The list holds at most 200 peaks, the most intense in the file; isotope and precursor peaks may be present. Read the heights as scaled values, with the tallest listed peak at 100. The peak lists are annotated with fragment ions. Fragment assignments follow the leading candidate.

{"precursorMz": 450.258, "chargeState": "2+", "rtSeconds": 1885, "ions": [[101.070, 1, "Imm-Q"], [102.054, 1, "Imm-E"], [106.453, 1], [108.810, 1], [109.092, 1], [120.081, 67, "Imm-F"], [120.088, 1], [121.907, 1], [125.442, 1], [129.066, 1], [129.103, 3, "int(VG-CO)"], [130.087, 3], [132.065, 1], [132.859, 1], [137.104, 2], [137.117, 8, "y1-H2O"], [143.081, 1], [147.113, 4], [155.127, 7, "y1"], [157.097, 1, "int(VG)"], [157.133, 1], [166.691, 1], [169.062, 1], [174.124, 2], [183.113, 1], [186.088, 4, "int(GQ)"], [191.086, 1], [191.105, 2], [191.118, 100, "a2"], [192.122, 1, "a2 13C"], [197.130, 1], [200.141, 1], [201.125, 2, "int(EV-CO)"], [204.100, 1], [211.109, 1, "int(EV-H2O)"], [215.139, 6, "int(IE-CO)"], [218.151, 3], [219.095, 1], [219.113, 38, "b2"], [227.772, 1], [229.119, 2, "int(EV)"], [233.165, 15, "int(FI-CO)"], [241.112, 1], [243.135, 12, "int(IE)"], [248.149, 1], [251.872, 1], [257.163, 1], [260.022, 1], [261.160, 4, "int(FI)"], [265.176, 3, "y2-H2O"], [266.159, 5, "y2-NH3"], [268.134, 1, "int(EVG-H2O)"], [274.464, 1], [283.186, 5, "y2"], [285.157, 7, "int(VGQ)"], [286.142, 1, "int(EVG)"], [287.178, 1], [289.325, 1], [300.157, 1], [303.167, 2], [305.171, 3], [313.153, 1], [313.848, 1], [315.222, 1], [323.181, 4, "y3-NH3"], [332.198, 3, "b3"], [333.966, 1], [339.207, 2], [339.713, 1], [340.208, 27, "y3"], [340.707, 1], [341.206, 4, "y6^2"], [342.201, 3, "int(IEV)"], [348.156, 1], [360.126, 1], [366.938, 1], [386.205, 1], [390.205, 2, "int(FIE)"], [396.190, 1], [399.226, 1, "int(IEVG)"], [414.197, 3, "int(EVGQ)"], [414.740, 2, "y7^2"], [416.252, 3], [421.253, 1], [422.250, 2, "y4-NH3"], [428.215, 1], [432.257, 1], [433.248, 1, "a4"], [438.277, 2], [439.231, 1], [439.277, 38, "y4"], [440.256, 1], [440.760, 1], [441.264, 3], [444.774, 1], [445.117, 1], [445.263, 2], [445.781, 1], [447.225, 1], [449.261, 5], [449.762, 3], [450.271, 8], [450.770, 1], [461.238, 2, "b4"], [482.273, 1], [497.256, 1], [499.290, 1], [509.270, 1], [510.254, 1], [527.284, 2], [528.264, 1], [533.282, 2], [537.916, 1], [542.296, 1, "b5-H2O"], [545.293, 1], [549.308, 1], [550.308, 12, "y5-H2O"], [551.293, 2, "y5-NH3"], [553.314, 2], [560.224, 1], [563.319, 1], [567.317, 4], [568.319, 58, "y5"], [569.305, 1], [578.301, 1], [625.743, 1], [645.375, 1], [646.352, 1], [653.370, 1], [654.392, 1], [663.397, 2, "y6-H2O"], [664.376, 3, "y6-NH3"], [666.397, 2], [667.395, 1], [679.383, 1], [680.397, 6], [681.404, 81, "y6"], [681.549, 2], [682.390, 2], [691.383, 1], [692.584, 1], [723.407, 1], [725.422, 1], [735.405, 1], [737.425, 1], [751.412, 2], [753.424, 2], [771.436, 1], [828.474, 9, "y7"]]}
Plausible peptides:
1. AFIEVGQK(+8) | 99%
Modifications: a heavy SILAC label on K8
Formula: C35[13C]6H66N8[15N]2O12
Monoisotopic mass: 898.5004 Da
Bond coverage: 7 of 7
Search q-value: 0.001
Protein: Biotin carboxyl carrier protein of acetyl-CoA carboxylase (accB, P0ABE0)
Protein positions: 101-108
Protein's organism: Escherichia coli
Order not shown by the fragments: none

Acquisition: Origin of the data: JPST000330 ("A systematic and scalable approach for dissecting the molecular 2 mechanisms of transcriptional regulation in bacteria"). The sample comes from Escherichia coli. The study combines massively parallel reporter assays, DNA affinity chromatography with SILAC mass spectrometry, and information-theoretic modelling to dissect bacterial promoters in Escherichia coli. Promoter DNA regions, such as those of dgoR and purT, are used as baits to identify the transcription factors that bind them, with scrambled DNA as a control. Protein digestion was performed with trypsin. Peptides were fragmented with HCD and the spectra were recorded on LTQ Orbitrap Elite.